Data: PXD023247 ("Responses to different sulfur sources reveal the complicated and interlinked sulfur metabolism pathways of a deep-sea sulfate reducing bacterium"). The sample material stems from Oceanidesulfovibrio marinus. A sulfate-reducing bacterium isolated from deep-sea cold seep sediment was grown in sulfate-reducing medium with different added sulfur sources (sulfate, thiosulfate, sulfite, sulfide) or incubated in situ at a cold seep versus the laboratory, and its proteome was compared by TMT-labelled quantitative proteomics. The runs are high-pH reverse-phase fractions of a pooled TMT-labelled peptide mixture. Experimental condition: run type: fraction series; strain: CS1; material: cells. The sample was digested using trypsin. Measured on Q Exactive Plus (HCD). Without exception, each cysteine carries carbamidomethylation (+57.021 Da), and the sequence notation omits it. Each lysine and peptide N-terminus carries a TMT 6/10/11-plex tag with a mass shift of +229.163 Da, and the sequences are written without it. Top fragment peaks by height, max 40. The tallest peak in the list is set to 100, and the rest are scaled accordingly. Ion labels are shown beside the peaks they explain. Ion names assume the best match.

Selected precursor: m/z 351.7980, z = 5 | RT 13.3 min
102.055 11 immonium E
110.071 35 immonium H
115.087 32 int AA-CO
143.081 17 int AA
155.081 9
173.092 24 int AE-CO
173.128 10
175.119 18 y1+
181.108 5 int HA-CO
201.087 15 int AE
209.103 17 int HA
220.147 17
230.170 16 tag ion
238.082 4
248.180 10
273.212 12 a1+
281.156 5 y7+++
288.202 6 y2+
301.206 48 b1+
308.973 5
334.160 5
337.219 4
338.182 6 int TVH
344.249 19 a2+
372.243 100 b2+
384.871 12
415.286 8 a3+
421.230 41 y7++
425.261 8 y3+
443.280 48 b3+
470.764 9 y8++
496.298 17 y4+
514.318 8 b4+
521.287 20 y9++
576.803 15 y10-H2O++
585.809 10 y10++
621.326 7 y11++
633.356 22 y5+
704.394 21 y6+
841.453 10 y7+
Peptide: AAAAAETVHAHAHLR
How sure: near certain
Theoretical neutral mass: 1753.9539 Da
Error: -0.2 ppm
Share of listed intensity explained: 89%
Cleavages seen: 14 of 14
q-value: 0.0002
Protein: Rubrerythrin family protein (DQK91_17010, A0A6P1ZDZ5)
Position in protein: 43-57
Protein's organism: Oceanidesulfovibrio marinus